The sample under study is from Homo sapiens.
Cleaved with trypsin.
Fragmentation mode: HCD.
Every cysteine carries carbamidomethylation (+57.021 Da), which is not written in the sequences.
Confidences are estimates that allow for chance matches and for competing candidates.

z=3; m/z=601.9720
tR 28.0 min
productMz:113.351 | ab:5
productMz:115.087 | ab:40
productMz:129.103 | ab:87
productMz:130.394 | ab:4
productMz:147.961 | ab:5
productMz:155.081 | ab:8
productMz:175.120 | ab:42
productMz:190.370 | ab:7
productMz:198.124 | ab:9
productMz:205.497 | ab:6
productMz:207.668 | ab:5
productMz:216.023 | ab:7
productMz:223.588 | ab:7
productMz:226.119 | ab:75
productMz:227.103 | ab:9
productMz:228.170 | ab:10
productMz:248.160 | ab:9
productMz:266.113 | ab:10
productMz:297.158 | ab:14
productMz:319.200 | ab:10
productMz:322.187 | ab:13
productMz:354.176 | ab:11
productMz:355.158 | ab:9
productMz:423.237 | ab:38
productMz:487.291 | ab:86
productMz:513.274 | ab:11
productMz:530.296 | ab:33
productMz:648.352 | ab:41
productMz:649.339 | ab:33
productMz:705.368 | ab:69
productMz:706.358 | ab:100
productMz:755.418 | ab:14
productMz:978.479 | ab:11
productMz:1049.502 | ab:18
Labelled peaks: y1 (175.120), b2 (228.170), PQA internal (297.158), y2 (322.187), QPQ internal (354.176), y3 (423.237), b5-NH3 (513.274), b5 (530.296), y5 (648.352), y6 (705.368), b7 (755.418), y9 (978.479), y10 (1049.502)
Potential peptides:
  VKSSQPQAGSQ[Deamidated]GPQTFR | 60%
  VKSSQPQAGSQGPQ[Deamidated]TFR | 40%
Positional isomers that this scan does not fully resolve.